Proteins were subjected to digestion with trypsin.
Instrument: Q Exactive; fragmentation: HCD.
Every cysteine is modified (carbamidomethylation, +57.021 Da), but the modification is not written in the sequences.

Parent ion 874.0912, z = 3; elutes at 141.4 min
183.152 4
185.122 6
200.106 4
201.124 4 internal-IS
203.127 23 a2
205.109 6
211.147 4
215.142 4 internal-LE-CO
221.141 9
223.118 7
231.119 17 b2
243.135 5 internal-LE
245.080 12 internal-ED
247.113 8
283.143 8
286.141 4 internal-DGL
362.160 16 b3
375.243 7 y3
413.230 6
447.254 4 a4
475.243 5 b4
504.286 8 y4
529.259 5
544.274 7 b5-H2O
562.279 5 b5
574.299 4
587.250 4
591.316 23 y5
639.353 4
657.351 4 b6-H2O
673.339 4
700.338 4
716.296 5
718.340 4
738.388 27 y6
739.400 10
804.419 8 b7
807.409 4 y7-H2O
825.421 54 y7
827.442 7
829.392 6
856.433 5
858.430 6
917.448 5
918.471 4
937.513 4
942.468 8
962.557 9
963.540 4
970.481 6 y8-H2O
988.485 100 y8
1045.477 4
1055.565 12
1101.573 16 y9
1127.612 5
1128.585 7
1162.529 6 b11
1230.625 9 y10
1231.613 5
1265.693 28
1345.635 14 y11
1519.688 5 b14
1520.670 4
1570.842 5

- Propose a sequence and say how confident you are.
  MVMISLEGEDGLDEIYSFSESLR, 99%

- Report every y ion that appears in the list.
  y3, y4, y5, y6, y7, y8, y9, y10 and y11.

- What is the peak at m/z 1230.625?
  What appears at m/z 1230.625 is y10, namely the last 10 residues (EIYSFSESLR), charge 1+.